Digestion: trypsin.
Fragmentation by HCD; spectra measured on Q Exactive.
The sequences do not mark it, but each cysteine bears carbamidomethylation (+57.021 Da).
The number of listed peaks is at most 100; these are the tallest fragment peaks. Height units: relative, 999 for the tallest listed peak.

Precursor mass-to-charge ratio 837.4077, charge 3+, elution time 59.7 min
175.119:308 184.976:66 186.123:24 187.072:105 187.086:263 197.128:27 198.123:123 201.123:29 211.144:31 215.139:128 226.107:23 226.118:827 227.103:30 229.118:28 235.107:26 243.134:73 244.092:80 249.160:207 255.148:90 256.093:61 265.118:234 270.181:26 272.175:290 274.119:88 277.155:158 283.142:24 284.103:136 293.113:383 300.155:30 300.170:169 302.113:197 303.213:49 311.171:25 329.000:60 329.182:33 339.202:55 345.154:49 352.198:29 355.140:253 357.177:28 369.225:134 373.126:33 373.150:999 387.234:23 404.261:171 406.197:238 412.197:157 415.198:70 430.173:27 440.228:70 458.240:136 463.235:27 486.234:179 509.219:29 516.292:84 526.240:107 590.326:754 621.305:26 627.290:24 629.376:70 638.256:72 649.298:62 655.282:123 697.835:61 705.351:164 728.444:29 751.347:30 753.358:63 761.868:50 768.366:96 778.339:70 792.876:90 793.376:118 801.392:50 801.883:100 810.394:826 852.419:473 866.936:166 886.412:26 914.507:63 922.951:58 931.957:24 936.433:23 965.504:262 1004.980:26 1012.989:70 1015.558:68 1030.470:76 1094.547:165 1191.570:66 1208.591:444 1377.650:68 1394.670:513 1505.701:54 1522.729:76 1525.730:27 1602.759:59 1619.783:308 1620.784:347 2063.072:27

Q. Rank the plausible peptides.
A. ADWLYELPQWNEIFDGETKR - firm, 99%

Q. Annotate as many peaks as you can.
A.
b3 373.15
int PQ 226.12
y13^2+ 810.39
y5 590.33
y11 1394.67
y7 852.42
y10 1208.59
int YE 293.11
y13 isotope 1620.78
y1 175.12
y13 1619.78
int WL-CO 272.18
y8 965.50
b3-H2O 355.14
int LYE 406.20
int YE-CO 265.12
int LY-CO 249.16
int DW 302.11
b4 486.23
y3 404.26
int WL 300.17
y14^2+ 866.94
y9 1094.55
y6 705.35
int LY 277.16
int PQW 412.20
a4 458.24
int EL-CO 215.14
int PQ-CO 198.12
int PQWNE 655.28
int PQWN 526.24
b2 187.07
y13-NH3^2+ 801.88
int PQWNEI 768.37
int DW-CO 274.12
int NE 244.09
y12 1522.73
int EL 243.13
int DWL 415.20
b6 778.34
y16^2+ 1012.99
y11-NH3 1377.65
y10-NH3 1191.57
y12-NH3^2+ 753.36
b5 649.30
y11^2+ 697.84
y13-NH3 1602.76
y15-NH3^2+ 922.95
int LPQ 339.20
y12-NH3 1505.70
y13-H2O^2+ 801.39
y12^2+ 761.87
a3 345.15
y2 303.21
int LP 211.14
int NEI 357.18
int WLY 463.24
int WNE 430.17
a5 621.31
y3-NH3 387.23

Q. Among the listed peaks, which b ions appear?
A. b2, b3, b4, b5 and b6.

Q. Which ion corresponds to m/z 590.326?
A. The m/z 590.326 peak is y5, meaning the last 5 residues (GETKR), charge 1+.

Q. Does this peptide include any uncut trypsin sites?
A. 1; cleavage was missed after K19.

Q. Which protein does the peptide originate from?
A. SEC-C domain-containing protein (RIL182_01641, C7G7Y5), residues 109 to 128.